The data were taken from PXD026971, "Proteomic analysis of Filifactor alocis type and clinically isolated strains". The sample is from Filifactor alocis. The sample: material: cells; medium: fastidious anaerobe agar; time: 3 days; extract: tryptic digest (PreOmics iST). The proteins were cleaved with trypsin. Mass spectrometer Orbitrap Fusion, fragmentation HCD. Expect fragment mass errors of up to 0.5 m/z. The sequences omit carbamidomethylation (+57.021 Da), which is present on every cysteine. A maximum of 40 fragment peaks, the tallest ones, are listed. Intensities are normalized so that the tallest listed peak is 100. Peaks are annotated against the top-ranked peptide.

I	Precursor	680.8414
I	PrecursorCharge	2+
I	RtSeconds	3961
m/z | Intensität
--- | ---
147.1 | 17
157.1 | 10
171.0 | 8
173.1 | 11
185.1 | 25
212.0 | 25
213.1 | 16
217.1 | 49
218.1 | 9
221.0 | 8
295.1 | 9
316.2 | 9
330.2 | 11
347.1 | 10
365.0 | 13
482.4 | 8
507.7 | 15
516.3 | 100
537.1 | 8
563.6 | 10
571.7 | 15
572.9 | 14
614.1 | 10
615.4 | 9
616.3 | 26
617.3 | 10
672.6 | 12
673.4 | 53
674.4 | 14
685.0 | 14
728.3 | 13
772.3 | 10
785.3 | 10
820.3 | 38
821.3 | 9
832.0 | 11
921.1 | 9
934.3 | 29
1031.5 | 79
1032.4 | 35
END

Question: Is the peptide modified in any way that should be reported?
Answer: None to report.

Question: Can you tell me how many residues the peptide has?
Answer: Its length is 13 residues.

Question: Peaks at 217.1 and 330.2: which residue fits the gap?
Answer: Gap 113.1: leucine or isoleucine (L/I), residue mass 113.1.

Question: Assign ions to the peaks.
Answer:
147.1,y1 +K
347.1,y3 +TV
616.3,y6 +PGD
673.4,y7 +G
820.3,y8 +F
934.3,y9 +N
1031.5,y10 +P
516.3,y10++
217.1,b2 +TD
330.2,b3 +L
728.3,b7-NH3
617.3,y6 isotope
674.4,y7 isotope
821.3,y8 isotope
1032.4,y10 isotope

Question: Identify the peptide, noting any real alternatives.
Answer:
#1 TDLPNFGPGDTVK (confidence 0.99)

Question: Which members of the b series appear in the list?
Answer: b2 and b3.